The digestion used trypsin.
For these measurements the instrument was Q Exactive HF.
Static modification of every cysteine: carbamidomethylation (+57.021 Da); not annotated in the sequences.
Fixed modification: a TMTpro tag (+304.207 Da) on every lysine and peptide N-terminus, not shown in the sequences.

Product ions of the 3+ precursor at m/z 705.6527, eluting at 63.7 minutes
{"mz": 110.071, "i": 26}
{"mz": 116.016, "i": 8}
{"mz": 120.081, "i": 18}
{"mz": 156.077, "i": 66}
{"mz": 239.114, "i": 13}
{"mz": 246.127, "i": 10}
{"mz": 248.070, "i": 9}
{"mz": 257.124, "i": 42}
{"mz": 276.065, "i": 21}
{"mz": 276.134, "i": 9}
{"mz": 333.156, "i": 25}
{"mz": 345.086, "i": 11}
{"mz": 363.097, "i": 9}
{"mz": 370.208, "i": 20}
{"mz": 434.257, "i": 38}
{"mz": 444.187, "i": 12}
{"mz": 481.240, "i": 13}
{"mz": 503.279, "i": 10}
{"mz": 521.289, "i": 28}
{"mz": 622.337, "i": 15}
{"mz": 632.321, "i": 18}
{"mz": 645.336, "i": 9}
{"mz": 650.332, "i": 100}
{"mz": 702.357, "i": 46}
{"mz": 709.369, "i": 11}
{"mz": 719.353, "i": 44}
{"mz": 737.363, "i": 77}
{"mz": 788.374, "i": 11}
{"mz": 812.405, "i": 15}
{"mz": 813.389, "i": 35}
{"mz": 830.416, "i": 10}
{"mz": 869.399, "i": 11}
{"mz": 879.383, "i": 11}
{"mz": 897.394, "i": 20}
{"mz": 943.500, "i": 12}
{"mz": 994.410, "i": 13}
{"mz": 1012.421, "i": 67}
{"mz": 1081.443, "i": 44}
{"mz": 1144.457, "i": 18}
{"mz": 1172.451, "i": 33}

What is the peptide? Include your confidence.
ESESCDCLQGFQLTH (0.99)

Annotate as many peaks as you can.
156.08: y1
257.12: y2
370.21: y3
645.34: y5
702.36: y6
830.42: y7
943.50: y8
434.26: b1
521.29: b2
650.33: b3
737.36: b4
897.39: b5
1012.42: b6
1172.45: b7
239.11: y2-H2O
481.24: y4-NH3
812.41: y7-H2O
813.39: y7-NH3
503.28: b2-H2O
632.32: b3-H2O
719.35: b4-H2O
879.38: b5-H2O
994.41: b6-H2O
622.34: a3
709.37: a4
869.40: a5
1144.46: a7
248.07: int SC
276.07: int CD
276.13: int FQ
333.16: int QGF
345.09: int SCD-H2O
363.10: int SCD
110.07: Imm-H
120.08: Imm-F

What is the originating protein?
Tubulin beta-2A chain (Tubb2a, P85108), residues 123 to 137; number of other genes with the same peptide: 2.

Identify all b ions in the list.
b1, b2, b3, b4, b5, b6 and b7.

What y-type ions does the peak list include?
y1, y2, y3, y5, y6, y7 and y8.